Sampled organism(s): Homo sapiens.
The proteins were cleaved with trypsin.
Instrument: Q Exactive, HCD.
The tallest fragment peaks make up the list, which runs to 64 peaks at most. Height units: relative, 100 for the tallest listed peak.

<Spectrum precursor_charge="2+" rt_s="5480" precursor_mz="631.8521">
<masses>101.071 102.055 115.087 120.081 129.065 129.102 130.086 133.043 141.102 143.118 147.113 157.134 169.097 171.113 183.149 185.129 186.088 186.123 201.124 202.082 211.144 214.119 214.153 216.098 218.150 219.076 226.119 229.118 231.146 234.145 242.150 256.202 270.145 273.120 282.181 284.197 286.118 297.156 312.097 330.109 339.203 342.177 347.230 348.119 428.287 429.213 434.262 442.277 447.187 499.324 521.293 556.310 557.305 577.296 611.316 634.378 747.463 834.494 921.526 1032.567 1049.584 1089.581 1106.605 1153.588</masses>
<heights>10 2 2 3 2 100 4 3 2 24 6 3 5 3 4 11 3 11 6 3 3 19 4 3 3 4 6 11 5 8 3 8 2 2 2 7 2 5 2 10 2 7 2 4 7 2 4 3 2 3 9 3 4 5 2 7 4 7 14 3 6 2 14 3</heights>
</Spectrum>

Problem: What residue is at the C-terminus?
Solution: Lysine, written K.

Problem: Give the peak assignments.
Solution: 147.113 [y1] | 234.145 [y2] | 347.230 [y3] | 434.262 [y4] | 521.293 [y5] | 634.378 [y6] | 747.463 [y7] | 834.494 [y8] | 921.526 [y9] | 1049.584 [y10] | 1106.605 [y11] | 214.119 [b2] | 342.177 [b3] | 429.213 [b4] | 130.086 [y1-NH3] | 1032.567 [y10-NH3] | 1089.581 [y11-NH3] | 611.316 [b6-H2O] | 129.102 [a1] | 186.123 [a2] | 186.088 [int. GQ] | 201.124 [int. SL] | 216.098 [int. QS] | 273.120 [int. GQS] | 101.071 [immonium Q]

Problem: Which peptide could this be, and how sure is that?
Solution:
- [Carbamidomethyl]-VGQSSLLSSLSK, 0.85

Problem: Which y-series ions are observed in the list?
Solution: y1, y2, y3, y4, y5, y6, y7, y8, y9, y10 and y11.